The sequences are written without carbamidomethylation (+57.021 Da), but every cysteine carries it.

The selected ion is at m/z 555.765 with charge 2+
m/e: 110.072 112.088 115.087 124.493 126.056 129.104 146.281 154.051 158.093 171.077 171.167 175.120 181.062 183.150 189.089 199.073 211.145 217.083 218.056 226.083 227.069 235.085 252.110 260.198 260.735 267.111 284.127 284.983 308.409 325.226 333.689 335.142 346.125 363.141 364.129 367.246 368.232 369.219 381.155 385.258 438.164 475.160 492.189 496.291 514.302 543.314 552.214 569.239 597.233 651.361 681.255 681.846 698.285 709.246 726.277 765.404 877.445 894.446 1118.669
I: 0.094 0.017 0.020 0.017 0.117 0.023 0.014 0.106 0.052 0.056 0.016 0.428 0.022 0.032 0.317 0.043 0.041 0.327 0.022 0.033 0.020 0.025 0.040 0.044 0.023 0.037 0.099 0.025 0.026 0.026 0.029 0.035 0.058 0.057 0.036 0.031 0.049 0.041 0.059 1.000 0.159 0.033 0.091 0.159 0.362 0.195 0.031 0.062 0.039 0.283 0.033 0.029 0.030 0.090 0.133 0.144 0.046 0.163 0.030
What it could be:
1. SEENHEPLR	99%
Formula: C45H71N15O18
Protein: Vacuolar protein sorting-associated protein 35 (VPS35, Q96QK1)
Location: 642-650
Organism: Homo sapiens
Neutral mass: 1109.515 Da
Order not shown by the fragments: S1-E2, P7-L8
Ion assignments:
y1: 175.120
y3: 385.258
y4: 514.302
y5: 651.361
y6: 765.404
y7: 894.446
b2: 217.083
b3: 346.125
b5: 597.233
b6: 726.277
y1-NH3: 158.093
y3-H2O: 367.246
y3-NH3: 368.232
y4-H2O: 496.291
b2-H2O: 199.073
b6-NH3: 709.246
a2: 189.089
int. PL-CO: 183.150
int. PL: 211.145
int. NH: 252.110
int. HE: 267.111
int. ENH-H2O: 363.141
int. ENH: 381.155
imm H: 110.072
imm R-NH3: 112.088

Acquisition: Sample species: Homo sapiens. Fragmentation by HCD.